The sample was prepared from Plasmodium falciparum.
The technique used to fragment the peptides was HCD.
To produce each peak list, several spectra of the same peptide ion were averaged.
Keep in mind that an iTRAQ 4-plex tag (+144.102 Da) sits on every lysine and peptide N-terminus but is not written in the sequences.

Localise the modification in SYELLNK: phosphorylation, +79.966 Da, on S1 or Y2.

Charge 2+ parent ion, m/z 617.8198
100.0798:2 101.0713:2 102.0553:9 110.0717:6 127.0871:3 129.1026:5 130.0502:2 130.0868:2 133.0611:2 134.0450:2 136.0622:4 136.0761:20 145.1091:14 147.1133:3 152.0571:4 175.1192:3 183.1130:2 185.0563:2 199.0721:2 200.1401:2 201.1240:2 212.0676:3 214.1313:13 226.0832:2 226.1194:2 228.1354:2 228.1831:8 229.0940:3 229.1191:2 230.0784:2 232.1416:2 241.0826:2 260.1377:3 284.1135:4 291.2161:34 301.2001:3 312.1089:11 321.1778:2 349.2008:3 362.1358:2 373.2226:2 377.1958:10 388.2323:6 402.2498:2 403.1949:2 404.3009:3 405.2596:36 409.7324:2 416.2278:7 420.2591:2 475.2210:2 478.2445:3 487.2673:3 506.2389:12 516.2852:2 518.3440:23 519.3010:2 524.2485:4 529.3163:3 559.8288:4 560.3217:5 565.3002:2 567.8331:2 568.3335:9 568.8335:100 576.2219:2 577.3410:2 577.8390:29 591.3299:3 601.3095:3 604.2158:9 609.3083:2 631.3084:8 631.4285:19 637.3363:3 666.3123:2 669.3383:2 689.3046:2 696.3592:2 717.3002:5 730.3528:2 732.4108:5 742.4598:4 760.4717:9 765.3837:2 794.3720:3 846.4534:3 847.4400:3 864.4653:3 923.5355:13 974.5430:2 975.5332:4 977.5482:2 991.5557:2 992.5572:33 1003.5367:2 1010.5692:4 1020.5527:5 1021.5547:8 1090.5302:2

Take b1 at 312.1089 and y6 at 923.5355: this evidence fits S1 and not Y2. The site turns out to be S1: S(ph)YELLNK.

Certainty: near certain
Fragment ions: 568.8335 is prec-H3PO4 2+; 405.2596 is y2; 291.2161 is y1; 518.3440 is y3; 136.0761 is immonium Y; 631.4285 is y4; 145.1091 is intact tag; 923.5355 is y6; 506.2389 is b3-H3PO4; 312.1089 is b1; 377.1958 is b2-H3PO4; 760.4717 is y5; 604.2158 is b3; 102.0553 is immonium E; 388.2323 is y2-NH3; 717.3002 is b4; 732.4108 is b5-H3PO4; 284.1135 is a1; 742.4598 is y5-H2O; 846.4534 is b6-H3PO4; 609.3083 is prec-NH3 2+; 228.1354 is internal LN; 689.3046 is a4; 576.2219 is a3; 200.1401 is internal LN-CO